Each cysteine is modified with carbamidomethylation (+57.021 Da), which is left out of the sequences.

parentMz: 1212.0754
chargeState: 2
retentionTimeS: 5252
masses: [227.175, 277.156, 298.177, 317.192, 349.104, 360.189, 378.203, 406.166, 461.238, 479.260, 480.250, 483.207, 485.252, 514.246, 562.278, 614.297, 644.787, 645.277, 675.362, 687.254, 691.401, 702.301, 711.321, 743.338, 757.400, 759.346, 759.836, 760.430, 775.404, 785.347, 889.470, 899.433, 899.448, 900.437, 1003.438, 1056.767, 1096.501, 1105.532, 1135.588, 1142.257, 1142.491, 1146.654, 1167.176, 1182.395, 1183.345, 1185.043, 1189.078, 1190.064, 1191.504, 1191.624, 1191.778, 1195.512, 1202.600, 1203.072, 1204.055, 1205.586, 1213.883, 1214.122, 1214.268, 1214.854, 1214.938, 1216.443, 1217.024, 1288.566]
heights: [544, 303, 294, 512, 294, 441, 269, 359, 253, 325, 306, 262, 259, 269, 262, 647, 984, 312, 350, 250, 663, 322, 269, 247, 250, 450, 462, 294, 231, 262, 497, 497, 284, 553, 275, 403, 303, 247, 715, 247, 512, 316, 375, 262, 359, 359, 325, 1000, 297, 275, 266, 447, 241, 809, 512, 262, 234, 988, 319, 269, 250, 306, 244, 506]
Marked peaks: 485.252 -> y3, 614.297 -> y4, 743.338 -> y5, 899.433 -> y6, 1288.566 -> y9, 644.787 -> y9(2+), 702.301 -> y10(2+), 691.401 -> b6, 1135.588 -> b10, 1142.491 -> y8-17, 1096.501 -> y17-17(2+), 298.177 -> b3-18, 461.238 -> b4-18, 760.430 -> b7-18, 889.470 -> b8-18, 1203.072 -> prec-18(2+), 378.203 -> int(ITY), 900.437 -> y6 iso1
Proposed peptide: TITYIVSELDEMEREEFYR [0.90]
Molecular formula: C107H163N25O37S | Calculated monoisotopic mass: 2422.1362 Da | Precursor error: +0.0 ppm | Share of listed intensity explained: 35% | Precursor neutral mass: 2422.136 Da | Residues the ladder does not order: T1-V6, S7-L9, E11-E13, F17-R19

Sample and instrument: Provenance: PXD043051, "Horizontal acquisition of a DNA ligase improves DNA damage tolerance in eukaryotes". Sample organism: Adineta vaga. Sample details: material: whole animal soluble protein extract. The proteins underwent trypsin digestion. The experiment used timsTOF Pro as its mass spectrometer.